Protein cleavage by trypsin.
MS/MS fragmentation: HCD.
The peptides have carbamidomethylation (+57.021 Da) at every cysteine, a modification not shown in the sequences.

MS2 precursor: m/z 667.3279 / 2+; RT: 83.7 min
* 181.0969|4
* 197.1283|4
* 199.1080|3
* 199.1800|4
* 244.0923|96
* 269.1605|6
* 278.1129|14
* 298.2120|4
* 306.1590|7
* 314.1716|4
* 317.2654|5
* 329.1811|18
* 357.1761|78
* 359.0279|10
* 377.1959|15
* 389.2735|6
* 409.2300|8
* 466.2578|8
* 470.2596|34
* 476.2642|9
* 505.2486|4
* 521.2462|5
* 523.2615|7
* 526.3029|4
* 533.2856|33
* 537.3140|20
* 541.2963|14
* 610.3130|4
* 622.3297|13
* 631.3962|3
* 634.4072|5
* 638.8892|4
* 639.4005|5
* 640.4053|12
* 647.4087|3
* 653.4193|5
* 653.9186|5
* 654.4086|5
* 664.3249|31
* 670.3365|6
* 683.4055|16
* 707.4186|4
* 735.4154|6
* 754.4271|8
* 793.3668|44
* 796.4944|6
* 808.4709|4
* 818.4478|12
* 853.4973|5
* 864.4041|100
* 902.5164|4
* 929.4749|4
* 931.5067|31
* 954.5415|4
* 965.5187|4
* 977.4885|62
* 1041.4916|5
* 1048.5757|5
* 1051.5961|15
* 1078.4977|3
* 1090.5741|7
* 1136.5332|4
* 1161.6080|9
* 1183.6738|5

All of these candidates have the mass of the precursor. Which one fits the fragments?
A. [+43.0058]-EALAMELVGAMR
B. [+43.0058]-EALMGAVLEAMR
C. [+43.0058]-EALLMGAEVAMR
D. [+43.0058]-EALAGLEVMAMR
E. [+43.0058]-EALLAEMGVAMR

[+43.0058]-EALLAEMGVAMR, choice E. Tally of matched b and y ions: 8 for A, 7 for B, 10 for C, 7 for D and 15 for E.

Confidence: highly likely
Annotation: 244.0923 (b2), 298.2120 (internal ALL), 306.1590 (y2), 314.1716 (internal LAE), 329.1811 (a3), 357.1761 (b3), 377.1959 (y3), 470.2596 (b4), 476.2642 (y4), 533.2856 (y5), 541.2963 (b5), 664.3249 (y6), 670.3365 (b6), 793.3668 (y7), 864.4041 (y8), 977.4885 (y9), 1090.5741 (y10), 1161.6080 (y11)